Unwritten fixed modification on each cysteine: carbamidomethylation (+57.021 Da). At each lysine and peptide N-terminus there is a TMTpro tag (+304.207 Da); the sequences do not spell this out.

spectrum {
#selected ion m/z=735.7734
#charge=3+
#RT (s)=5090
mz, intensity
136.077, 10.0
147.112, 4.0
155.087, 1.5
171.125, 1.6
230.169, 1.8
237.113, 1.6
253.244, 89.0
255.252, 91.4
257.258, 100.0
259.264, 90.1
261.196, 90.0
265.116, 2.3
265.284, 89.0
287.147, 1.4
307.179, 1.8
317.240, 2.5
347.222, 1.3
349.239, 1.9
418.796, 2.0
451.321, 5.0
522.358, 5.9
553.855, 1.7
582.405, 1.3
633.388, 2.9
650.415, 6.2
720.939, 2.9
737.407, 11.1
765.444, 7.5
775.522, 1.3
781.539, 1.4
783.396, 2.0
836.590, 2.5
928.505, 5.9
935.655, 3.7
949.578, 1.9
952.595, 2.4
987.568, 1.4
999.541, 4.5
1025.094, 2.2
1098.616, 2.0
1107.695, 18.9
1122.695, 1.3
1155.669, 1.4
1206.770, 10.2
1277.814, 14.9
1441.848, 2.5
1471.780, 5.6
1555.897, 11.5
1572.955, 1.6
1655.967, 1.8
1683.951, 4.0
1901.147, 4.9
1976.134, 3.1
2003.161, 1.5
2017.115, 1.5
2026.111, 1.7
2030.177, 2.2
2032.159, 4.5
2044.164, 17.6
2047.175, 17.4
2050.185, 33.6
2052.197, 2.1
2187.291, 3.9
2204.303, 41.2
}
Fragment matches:
imm(Y)	136.077
b2^2	418.796
y1	451.321
y2	522.358
y3-NH3	633.388
y3	650.415
b8^2	720.939
y4	765.444
b2	836.590
y5	928.505
b3	935.655
y6	999.541
y7	1098.616
b5	1107.695
b6	1206.770
b7	1277.814
b9	1555.897
a10	1655.967
b10	1683.951
Top candidate: KVVGDVAYDQAK (prob. 90%)
Formula: C81[13C]21H168N18[15N]6O28
Theoretical neutral mass: 2204.2987 Da
Share of listed intensity explained: 14%
Cleavages seen: 9 of 11
Neutral mass: 2204.298 Da
Residues whose order the peaks leave open: K1-V2, G4-D5

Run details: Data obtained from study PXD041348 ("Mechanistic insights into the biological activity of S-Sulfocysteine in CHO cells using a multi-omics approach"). Species of origin: Cricetulus griseus. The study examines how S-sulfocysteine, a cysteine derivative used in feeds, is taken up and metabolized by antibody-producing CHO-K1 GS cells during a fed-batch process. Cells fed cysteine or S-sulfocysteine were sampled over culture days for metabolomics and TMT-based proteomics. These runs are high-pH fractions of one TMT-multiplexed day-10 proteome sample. Digested with trypsin. Data were collected on timsTOF Pro.